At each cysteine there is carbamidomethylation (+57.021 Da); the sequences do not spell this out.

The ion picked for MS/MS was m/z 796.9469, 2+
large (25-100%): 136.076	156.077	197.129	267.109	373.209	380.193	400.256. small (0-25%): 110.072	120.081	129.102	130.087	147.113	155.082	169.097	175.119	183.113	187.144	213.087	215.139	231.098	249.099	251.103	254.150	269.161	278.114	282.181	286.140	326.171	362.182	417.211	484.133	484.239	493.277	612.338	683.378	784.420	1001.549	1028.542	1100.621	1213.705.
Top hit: EHLLVVISSIEPEK, probability 90%
Mods: none
Precursor mass error: -1.8 ppm
Share of listed intensity explained: 34%
Explained peaks:
- 267.109: b2+
- 380.193: b3+
- 373.209: y3+
- 249.099: b2-H2O+
- 110.072: immonium H
- 147.113: y1+
- 362.182: b3-H2O+
- 129.102: y1-H2O+
- 1001.549: y9+
- 493.277: b4+
- 484.239: y4-H2O+
- 1100.621: y10+
- 130.087: y1-NH3+
- 1213.705: y11+

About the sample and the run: Organisms in this study: Spodoptera frugiperda and Trichoplusia ni. Recorded for this sample: strain: Sf21; material: cells; extract: tryptic peptides, high pH reversed-phase prefractionated; method: MaxQuant Andromeda peak list, HCD FTMS. The peptides result from digestion with trypsin. Where isotope peaks gave a fragment's charge, it was converted to its singly charged m/z.